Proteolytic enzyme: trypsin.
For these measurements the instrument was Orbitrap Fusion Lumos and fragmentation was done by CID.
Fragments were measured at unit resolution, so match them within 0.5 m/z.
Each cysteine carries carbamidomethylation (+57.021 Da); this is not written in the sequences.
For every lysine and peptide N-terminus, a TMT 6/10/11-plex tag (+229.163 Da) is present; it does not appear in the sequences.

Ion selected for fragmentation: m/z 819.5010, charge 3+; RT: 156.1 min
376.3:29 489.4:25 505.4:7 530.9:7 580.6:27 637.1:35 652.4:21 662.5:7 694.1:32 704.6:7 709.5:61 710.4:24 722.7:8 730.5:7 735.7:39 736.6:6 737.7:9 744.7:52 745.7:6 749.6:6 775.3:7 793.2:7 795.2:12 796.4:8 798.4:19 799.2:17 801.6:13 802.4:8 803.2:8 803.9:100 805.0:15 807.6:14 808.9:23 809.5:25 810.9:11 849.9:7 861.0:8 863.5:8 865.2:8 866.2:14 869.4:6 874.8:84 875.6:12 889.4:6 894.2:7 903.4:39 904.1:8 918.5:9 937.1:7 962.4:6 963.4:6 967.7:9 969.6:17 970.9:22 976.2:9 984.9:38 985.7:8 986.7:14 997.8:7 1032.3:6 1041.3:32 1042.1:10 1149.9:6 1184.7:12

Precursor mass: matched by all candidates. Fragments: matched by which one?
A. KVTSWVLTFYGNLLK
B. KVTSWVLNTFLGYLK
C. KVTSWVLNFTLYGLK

Pick B, KVTSWVLNTFLGYLK. Matched b and y ions by option: 9 for A, 15 for B and 11 for C.

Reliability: confident
Peak identities: 874.8: b11(2+), 709.5: y4, 744.7: b9(2+), 903.4: b12(2+), 735.7: b9-18(2+), 984.9: b13(2+), 637.1: b7(2+), 694.1: b8(2+), 1041.3: b14(2+), 376.3: y1, 580.6: b6(2+), 489.4: y2, 710.4: y4 iso1, 652.4: y3, 969.6: y6, 1184.7: y8, 530.9: b5(2+), 894.2: b12-18(2+), 1032.3: b14-18(2+)